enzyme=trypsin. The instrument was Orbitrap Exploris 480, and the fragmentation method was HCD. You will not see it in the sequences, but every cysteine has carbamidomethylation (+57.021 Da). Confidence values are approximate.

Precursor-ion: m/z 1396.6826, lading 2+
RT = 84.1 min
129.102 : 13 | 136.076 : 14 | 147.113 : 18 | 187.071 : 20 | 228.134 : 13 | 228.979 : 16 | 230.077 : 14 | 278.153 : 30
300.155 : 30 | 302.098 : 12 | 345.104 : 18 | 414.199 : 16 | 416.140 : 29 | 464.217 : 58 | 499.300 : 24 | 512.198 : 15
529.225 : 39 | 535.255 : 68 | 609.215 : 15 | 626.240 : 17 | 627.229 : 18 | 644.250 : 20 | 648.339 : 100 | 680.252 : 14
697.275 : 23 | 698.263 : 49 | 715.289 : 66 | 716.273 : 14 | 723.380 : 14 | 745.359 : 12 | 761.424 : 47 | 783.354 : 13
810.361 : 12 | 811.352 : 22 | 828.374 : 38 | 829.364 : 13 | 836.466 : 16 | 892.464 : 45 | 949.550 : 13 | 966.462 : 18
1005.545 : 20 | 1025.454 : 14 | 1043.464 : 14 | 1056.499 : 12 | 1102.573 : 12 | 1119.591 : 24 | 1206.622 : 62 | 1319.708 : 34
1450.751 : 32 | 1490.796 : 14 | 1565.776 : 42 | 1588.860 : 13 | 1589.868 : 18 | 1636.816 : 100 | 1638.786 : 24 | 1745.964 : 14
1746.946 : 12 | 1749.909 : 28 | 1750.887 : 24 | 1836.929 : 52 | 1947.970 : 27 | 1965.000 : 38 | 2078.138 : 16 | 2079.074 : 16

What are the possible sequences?
#1 DALNDDAIQSIADMLSNLMIIAGEMK - 99%

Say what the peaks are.
648.339: y(6)
1636.816: y(15)
535.255: y(5)
715.289: b(7)
1206.622: y(11)
464.217: y(4)
1836.929: y(17)
698.263: b(7)-NH3
761.424: y(7)
892.464: y(8)
1565.776: y(14)
529.225: b(5)
828.374: b(8)
1965.000: y(18)
1319.708: y(12)
1450.751: y(13)
278.153: y(2)
300.155: b(3)
416.140: int(NDDA)
1749.909: y(16)
1947.970: y(18)-NH3
1119.591: y(10)
697.275: b(7)-H2O
811.352: b(8)-NH3
644.250: b(6)
187.071: b(2)
1005.545: y(9)
627.229: b(6)-NH3
147.113: y(1)
345.104: int(NDD)
626.240: b(6)-H2O
414.199: b(4)
512.198: b(5)-NH3
1025.454: b(10)-H2O
1043.464: b(10)
230.077: int(ND)
129.102: y(1)-H2O
228.134: int(LN)
810.361: b(8)-H2O
302.098: int(DDA)
1102.573: y(10)-NH3

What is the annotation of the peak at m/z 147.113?
The peak at m/z 147.113 is the ion y(1), which here means the last residue (K), charge 1+.

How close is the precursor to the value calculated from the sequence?
The calculated m/z comes out at 1396.6794, for an error of +2.3 ppm.